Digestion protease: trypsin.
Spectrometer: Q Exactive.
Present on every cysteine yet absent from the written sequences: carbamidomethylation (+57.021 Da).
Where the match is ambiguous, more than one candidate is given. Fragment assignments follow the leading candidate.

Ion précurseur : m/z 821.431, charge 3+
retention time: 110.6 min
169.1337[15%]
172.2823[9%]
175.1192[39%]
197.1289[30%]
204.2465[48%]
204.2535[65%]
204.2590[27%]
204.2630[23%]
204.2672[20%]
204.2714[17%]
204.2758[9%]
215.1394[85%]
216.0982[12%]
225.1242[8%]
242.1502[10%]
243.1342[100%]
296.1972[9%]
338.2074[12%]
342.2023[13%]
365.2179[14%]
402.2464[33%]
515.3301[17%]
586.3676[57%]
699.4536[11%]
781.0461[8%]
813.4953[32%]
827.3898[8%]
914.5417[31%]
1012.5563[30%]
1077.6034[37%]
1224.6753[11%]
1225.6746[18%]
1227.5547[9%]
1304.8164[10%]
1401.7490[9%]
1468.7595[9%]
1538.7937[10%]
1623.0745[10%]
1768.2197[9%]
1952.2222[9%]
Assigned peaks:
internal-VP-28	169.1337
y1	175.1192
internal-VP	197.1289
a2	215.1394
internal-TN	216.0982
b2-18	225.1242
internal-LQ	242.1502
b2	243.1342
b3	342.2023
internal-VPAP	365.2179
y3	402.2464
y4	515.3301
y5	586.3676
y6	699.4536
y7	813.4953
y8	914.5417
y9	1077.6034
y10	1224.6753
y13	1538.7937
Ranked matches:
* ELVPAPVSMANEFYTNIALQVR - 0.99
Calculated mass: 2461.2675 Da; Intensity explained: 61%; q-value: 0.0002; Measured neutral mass: 2461.271 Da